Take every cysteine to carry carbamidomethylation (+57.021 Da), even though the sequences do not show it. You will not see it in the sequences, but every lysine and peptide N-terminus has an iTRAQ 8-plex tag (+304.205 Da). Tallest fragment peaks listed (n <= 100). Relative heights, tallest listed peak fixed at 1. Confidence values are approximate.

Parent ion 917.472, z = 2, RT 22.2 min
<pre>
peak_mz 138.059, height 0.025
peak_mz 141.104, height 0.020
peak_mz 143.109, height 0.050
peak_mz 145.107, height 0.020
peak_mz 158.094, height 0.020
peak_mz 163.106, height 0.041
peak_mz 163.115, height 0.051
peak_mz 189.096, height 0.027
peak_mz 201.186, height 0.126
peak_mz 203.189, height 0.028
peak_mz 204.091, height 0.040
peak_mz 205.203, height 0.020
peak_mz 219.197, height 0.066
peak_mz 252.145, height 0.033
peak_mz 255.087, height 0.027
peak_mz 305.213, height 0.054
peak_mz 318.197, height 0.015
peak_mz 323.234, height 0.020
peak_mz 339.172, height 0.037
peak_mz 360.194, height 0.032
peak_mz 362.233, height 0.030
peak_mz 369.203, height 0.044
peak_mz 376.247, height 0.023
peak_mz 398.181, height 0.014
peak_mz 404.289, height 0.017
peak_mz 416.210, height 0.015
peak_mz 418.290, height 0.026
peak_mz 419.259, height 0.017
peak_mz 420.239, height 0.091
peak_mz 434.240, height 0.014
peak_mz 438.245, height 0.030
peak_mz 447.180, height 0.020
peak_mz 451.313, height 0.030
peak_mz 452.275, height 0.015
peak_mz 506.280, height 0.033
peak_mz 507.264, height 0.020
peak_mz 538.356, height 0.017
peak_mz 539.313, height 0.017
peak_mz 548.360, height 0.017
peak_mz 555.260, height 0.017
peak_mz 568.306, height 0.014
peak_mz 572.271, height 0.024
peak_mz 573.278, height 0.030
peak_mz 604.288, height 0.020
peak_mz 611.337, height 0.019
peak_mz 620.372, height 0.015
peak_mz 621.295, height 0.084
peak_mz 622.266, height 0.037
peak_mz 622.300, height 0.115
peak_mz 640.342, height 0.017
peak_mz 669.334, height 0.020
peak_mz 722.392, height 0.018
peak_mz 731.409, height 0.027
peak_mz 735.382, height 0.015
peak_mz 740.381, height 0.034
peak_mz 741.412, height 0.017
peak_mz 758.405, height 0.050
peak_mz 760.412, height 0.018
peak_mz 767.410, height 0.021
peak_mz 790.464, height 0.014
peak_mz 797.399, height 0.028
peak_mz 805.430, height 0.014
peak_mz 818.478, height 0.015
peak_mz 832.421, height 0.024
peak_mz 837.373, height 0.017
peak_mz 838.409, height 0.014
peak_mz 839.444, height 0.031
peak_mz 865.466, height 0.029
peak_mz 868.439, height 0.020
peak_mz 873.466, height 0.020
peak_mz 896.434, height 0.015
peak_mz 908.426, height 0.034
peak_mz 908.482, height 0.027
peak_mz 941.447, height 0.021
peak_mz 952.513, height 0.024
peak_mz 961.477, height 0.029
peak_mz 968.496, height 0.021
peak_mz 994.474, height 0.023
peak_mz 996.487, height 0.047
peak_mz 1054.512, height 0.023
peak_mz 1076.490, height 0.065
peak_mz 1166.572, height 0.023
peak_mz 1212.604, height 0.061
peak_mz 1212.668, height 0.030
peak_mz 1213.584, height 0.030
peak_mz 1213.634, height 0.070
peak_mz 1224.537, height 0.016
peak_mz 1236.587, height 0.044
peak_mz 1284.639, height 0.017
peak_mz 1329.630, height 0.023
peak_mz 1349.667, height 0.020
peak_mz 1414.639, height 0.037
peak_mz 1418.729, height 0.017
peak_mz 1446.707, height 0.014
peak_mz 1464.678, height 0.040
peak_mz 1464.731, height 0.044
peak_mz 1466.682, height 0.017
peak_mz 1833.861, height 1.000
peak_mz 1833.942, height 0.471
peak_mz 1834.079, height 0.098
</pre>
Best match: DSDPLEDFCK
P(correct): 0.90
Elemental formula: C65[13C]14H124N18[15N]2O27S; Monoisotopic mass: 1832.9076 Da; Backbone bonds with an ion: 8 of 9; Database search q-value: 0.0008; Observed mass: 1832.929 Da
Labelled peaks: 420.239 [b1], 451.313 [y1], 507.264 [b2], 604.288 [b3-H2O], 611.337 [y2], 758.405 [y3], 832.421 [b5], 961.477 [b6], 1076.490 [b7], 1212.604 [y7]

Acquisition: Sampled organism(s): Arachis hypogaea. Experimental condition: run type: fraction series; material: shell; extract: high-pH reversed-phase peptide fraction; itraq channels: mixed treatment conditions. The peptides come from proteins digested with trypsin. Tandem mass spectra were obtained on TripleTOF 5600.